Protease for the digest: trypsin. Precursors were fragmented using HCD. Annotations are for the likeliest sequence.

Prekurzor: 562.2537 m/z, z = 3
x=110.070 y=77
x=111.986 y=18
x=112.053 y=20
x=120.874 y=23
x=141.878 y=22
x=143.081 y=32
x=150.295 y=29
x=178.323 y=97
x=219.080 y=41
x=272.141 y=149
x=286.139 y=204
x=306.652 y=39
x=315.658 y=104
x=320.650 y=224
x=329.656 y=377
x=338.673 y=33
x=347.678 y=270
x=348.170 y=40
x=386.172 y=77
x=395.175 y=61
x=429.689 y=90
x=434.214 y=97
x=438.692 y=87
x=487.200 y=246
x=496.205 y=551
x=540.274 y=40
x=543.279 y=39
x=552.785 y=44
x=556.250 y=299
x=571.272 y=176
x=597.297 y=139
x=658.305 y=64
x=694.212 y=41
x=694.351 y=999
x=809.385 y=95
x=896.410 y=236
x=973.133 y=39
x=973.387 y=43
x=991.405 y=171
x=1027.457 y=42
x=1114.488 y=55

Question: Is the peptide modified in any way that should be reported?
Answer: Nope.

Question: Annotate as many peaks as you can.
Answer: 694.351 = y6 | 496.205 = b9++ | 329.656 = b6++ | 556.250 = precursor-H2O+++ | 347.678 = y6++ | 487.200 = b9-H2O++ | 896.410 = y8 | 320.650 = b6-H2O++ | 286.139 = b5++ | 571.272 = b5 | 991.405 = b9 | 597.297 = y5 | 434.214 = b4 | 809.385 = y7 | 429.689 = b8-H2O++ | 438.692 = b8++ | 110.070 = immonium H | 386.172 = b7-H2O++ | 658.305 = b6 | 395.175 = b7++ | 1114.488 = y10 | 973.387 = b9-H2O | 1027.457 = y9 | 219.080 = internal-SM | 540.274 = y4 | 543.279 = a5 | 338.673 = y6-H2O++

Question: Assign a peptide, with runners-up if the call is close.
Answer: RYGGHSMSDPGTTYR (0.99)

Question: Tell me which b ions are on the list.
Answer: b4, b5, b6, b7, b8 and b9.

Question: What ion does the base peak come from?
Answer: The peak at m/z 694.351 is the ion y6, which here means the last 6 residues (PGTTYR), charge 1+.

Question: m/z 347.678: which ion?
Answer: The peak at m/z 347.678 belongs to y6++, i.e. the last 6 residues (PGTTYR), charge 2+.